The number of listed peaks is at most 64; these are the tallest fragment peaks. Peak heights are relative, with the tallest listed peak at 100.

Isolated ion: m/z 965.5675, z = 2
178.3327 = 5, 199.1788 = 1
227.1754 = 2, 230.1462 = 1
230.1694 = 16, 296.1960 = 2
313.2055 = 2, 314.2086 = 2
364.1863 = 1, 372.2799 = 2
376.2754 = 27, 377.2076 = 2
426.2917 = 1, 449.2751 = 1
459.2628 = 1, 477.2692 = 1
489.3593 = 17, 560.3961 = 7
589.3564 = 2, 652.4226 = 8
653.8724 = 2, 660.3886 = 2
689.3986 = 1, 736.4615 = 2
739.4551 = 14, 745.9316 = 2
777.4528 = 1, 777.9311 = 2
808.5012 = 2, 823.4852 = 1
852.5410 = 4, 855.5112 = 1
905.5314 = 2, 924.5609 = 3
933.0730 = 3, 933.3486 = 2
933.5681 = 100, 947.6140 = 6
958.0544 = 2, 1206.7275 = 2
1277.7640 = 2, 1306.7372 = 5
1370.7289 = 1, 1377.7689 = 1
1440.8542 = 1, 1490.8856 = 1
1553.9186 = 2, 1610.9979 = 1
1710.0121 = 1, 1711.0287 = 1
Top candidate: (+229.16)-M(+15.99)IYASSK(+229.16)DAIK(+229.16) (confidence 0.99)
Precursor mass error: -0.5 ppm
Share of listed intensity explained: 69%
Bonds covered: 7 of 10
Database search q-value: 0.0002
Precursor neutral mass: 1929.120 Da
Order not fixed by the main ion series: S5-D8
Peak annotations:
178.3327 = 5 (unassigned), 199.1788 = 1 (unassigned)
227.1754 = 2 (unassigned), 230.1462 = 1 (unassigned)
230.1694 = 16 (whole tag), 296.1960 = 2 (unassigned)
313.2055 = 2 (unassigned), 314.2086 = 2 (unassigned)
364.1863 = 1 (unassigned), 372.2799 = 2 (unassigned)
376.2754 = 27 (y(1)), 377.2076 = 2 (b(1))
426.2917 = 1 (b(2)-CH4SO), 449.2751 = 1 (unassigned)
459.2628 = 1 (unassigned), 477.2692 = 1 (unassigned)
489.3593 = 17 (y(2)), 560.3961 = 7 (y(3))
589.3564 = 2 (b(3)-CH4SO), 652.4226 = 8 (unassigned)
653.8724 = 2 (unassigned), 660.3886 = 2 (b(4)-CH4SO)
689.3986 = 1 (unassigned), 736.4615 = 2 (unassigned)
739.4551 = 14 (unassigned), 745.9316 = 2 (unassigned)
777.4528 = 1 (unassigned), 777.9311 = 2 (b(10)++)
808.5012 = 2 (unassigned), 823.4852 = 1 (unassigned)
852.5410 = 4 (unassigned), 855.5112 = 1 (unassigned)
905.5314 = 2 (unassigned), 924.5609 = 3 (unassigned)
933.0730 = 3 (unassigned), 933.3486 = 2 (unassigned)
933.5681 = 100 (precursor-CH4SO++), 947.6140 = 6 (unassigned)
958.0544 = 2 (unassigned), 1206.7275 = 2 (y(7))
1277.7640 = 2 (y(8)), 1306.7372 = 5 (b(8)-CH4SO)
1370.7289 = 1 (b(8)), 1377.7689 = 1 (b(9)-CH4SO)
1440.8542 = 1 (y(9)), 1490.8856 = 1 (unassigned)
1553.9186 = 2 (y(10)), 1610.9979 = 1 (unassigned)
1710.0121 = 1 (unassigned), 1711.0287 = 1 (unassigned)

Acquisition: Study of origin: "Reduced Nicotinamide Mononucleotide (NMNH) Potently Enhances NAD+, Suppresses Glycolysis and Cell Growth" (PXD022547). The origin of the sample is Homo sapiens. Sample details: material: cultured cells. The protease here was trypsin. Instrument = Orbitrap Fusion Lumos; fragmentation = HCD.